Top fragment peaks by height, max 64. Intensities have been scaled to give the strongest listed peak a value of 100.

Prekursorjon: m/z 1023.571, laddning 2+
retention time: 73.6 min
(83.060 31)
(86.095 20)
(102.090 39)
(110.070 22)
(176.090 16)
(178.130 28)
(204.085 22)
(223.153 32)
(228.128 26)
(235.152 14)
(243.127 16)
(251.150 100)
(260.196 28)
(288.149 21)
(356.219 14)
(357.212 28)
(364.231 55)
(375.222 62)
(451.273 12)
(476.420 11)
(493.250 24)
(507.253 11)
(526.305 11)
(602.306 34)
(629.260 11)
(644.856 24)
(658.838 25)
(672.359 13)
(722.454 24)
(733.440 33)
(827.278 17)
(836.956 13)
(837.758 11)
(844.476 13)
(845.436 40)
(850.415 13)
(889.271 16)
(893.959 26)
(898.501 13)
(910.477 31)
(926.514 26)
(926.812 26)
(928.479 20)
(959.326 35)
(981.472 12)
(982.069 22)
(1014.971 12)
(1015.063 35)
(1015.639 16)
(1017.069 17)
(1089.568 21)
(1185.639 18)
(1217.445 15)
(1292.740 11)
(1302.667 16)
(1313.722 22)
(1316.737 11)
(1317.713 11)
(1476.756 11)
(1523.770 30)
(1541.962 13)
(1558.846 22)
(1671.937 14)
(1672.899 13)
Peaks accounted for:
mz,ion
260.196,y2 +LK
375.222,y3 +D
1185.639,y10
1313.722,y11 +Q
898.501,y15++
251.150,b2 +HI
364.231,b3 +L
733.440,b6 +QQL
1089.568,b9 +QNN
602.306,b10++ +N
1558.846,b13 +IIE
1671.937,b14 +L
893.959,b15++ +D
357.212,y3-H2O
844.476,b7-NH3
223.153,a2
1015.063,prec-NH3++
356.219,int(IIE)
86.095,Imm-L/I
110.070,Imm-H
Shortlist:
1) HILQQLQNNNIIELDLK (prob. 99%)
Modifications: none
Intensity explained: 42%
Cleavages seen: 9 of 16
From protein: 40S ribosomal protein S19-1 (L484_021008, W9QIN8)
Residues: 103-119
Residues the ladder does not order: H1-I2, Q4-L6, I11-E13, L16-K17

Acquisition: The sample was sourced from Morus alba. Sample details: material: suspension culture cells; extract: total protein, phenol extraction, tryptic digest; time: 72 h. Proteolysis was carried out with trypsin. Spectra were acquired by CID fragmentation; the instrument was 6550 iFunnel Q-TOF LC/MS.